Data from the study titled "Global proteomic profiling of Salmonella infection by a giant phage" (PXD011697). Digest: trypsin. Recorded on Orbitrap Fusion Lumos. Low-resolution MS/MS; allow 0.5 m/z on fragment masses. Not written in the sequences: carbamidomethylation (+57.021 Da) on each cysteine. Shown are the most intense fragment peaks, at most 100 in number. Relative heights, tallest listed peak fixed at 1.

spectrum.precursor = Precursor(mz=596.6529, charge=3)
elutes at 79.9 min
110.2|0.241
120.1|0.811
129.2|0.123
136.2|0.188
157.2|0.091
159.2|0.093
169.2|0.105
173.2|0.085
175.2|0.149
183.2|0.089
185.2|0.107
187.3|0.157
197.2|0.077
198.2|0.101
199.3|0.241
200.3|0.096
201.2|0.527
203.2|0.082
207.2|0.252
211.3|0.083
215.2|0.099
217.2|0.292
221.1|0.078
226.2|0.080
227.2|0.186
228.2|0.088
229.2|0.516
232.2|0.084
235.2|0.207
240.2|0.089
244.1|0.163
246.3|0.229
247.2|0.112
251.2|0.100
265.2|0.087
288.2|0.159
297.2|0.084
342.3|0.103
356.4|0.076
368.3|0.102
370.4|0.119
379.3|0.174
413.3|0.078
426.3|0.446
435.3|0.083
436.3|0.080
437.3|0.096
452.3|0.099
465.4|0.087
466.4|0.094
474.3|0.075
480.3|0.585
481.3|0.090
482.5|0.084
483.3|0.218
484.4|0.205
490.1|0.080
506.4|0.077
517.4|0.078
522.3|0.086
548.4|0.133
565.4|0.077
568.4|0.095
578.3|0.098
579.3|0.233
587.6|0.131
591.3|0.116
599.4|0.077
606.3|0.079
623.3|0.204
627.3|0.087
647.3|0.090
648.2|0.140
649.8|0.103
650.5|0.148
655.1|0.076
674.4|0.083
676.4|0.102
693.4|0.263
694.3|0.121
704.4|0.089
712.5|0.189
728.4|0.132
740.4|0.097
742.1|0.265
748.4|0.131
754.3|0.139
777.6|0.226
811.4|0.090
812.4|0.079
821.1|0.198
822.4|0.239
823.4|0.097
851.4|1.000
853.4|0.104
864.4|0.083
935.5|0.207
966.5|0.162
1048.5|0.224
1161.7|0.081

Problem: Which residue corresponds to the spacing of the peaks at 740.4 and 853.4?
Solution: Observed difference: 113.0. Matching residue: leucine or isoleucine (L/I). Residue mass: 113.1.

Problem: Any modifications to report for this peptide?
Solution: No reportable modification.

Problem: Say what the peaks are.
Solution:
175.2 y1
232.2 y2
379.3 y3
480.3 y4
579.3 y5
693.4 y6
822.4 y7
935.5 y8
1048.5 y9
1161.7 y10
649.8 y11(2+)
742.1 y13(2+)
777.6 y14(2+)
821.1 y15(2+)
235.2 b2
490.1 b5
627.3 b6
740.4 b7
853.4 b8
966.5 b9
548.4 b10(2+)
655.1 b12(2+)
676.4 y6-17
110.2 immonium H
120.1 immonium F
481.3 y4 isotope
694.3 y6 isotope
823.4 y7 isotope

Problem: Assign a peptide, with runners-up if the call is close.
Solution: FSAPSHLLLENVTFGR
Assignment confidence: confident
Also possible: none